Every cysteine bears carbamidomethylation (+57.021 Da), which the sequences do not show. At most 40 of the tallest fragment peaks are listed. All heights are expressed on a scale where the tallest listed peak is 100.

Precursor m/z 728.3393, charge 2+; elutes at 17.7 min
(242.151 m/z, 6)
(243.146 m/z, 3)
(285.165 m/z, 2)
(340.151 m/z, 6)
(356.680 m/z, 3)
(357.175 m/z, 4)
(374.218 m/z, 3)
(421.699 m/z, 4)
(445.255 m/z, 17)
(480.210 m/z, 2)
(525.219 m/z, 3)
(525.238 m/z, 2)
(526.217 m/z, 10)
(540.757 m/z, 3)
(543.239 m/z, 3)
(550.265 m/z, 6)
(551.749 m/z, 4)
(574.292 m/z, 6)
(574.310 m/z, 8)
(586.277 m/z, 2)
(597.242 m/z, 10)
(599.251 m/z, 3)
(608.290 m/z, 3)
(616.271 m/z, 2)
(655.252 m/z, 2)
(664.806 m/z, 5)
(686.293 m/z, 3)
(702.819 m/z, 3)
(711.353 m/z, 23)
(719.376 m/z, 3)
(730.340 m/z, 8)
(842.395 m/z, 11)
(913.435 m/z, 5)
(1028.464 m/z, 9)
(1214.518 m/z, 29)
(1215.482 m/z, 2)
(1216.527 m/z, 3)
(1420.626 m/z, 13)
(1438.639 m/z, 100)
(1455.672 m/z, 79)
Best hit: QLDADAMHEAAQR
Chance of being right: 0.99
PTMs: none
Elemental formula: C58H94N20O22S
Bond coverage: 9 of 12
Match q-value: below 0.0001
From protein: tRNA pseudouridine synthase A (truA, Q576T1)
Location: 137-149
Taxon: Brucella abortus
Precursor neutral mass: 1454.664 Da
Residues the ladder does not order: Q1-L2, A11-R13
Fragment ions:
mz,ion
242.151,b2
285.165,y2-18
340.151,b3-17
357.175,b3
374.218,y3
421.699,y7^2
445.255,y4
525.238,b5-18
526.217,b5-17
543.239,b5
574.292,y5
597.242,b6-17
599.251,y11-17^2
711.353,y6
842.395,y7
913.435,y8
1028.464,y9
1214.518,y11
1455.672,precursor

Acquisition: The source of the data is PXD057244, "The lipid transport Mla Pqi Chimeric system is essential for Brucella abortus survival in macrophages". Origin (species): Brucella abortus. Sample conditions: material: cell lysate; extract: Strep-tag affinity pull-down of MpcA (MagStrep XT beads). The sample was digested using trypsin. The instrument in this experiment was timsTOF Pro.